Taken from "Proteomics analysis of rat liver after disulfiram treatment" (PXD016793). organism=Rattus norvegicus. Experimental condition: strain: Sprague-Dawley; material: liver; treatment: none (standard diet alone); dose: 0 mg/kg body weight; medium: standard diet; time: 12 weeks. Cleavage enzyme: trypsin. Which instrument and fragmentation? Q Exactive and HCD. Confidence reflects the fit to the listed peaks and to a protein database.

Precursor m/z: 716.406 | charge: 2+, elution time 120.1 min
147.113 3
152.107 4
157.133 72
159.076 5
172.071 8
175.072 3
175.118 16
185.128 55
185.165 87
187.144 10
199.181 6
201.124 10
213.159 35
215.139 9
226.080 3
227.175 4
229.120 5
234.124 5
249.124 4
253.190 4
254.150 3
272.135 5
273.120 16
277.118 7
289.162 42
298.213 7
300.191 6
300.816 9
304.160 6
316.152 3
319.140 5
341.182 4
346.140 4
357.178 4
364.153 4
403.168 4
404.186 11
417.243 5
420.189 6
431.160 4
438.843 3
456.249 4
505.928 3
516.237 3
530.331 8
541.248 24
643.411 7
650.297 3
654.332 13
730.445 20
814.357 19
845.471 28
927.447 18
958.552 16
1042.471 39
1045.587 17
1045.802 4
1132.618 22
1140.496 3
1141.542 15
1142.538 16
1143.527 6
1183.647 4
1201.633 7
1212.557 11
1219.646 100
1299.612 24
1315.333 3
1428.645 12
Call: VISSSLDSLILER
ID confidence: 99%
Modifications: none
Share of listed intensity explained: 43%
Protein match: Bile acid-CoA:amino acid N-acyltransferase (Baat, Q63276)
Species: Rattus norvegicus
Neutral mass: 1430.797 Da
Peak annotations: y11 1219.65 | a2 185.17 | b2 213.16 | y7 845.47 | y10 1132.62 | y6 730.45 | y9 1045.59 | y8 958.55 | y1 175.12 | int IS 201.12 | y4 530.33 | y11-H2O 1201.63 | y5 643.41 | int LI-CO 199.18 | b3 300.19 | y2 304.16 | y3 417.24 | int LD 229.12 | int LI 227.18 | b5-H2O 456.25 | int SS 175.07 | int SLD 316.15
Probably co-isolated: ALLTGNFESAVDLC[+57.0215]LHDNR [z=3] - b2 185.13 | y2 289.16 | b3 298.21 | y3 404.19 | y4 541.25 | y5 654.33 | y6 814.36 | y7 927.45 | y8 1042.47 | y9 1141.54 | y11 1299.61 | y12 1428.65